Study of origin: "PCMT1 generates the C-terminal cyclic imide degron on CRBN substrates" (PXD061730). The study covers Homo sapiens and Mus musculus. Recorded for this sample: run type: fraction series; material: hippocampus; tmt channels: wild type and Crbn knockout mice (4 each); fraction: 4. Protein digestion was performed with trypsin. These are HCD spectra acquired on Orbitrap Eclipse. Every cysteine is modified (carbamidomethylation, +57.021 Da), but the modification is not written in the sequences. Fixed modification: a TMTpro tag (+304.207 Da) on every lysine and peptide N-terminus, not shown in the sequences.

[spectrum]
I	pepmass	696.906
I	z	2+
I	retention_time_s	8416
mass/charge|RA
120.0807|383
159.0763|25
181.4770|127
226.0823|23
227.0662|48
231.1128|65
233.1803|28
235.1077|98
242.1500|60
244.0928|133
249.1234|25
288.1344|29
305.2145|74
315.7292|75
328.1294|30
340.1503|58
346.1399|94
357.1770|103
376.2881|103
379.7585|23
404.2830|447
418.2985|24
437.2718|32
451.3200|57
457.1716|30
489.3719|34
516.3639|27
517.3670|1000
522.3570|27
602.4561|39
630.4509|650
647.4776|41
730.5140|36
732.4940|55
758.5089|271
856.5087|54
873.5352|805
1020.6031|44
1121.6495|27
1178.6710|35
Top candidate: VILQDFTGVP
Match probability: 0.99
Modified residues: only the fixed ones
Theoretical neutral mass: 1391.7985 Da
Explained intensity: 83%
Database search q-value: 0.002
Observed mass: 1391.797 Da
Specificity: one end was not made by the enzyme
Annotation: 120.08 imm(F) | 159.08 internal-TG | 231.11 internal-FT-H2O | 242.15 internal-LQ | 244.09 internal-QD | 249.12 internal-FT | 305.21 intact tag | 357.18 internal-LQD | 376.29 a1 | 404.28 b1 | 489.37 a2 | 517.37 b2 | 602.46 a3 | 630.45 b3 | 730.51 a4 | 758.51 b4 | 856.51 b5-NH3 | 873.54 b5 | 1020.60 b6 | 1121.65 b7 | 1178.67 b8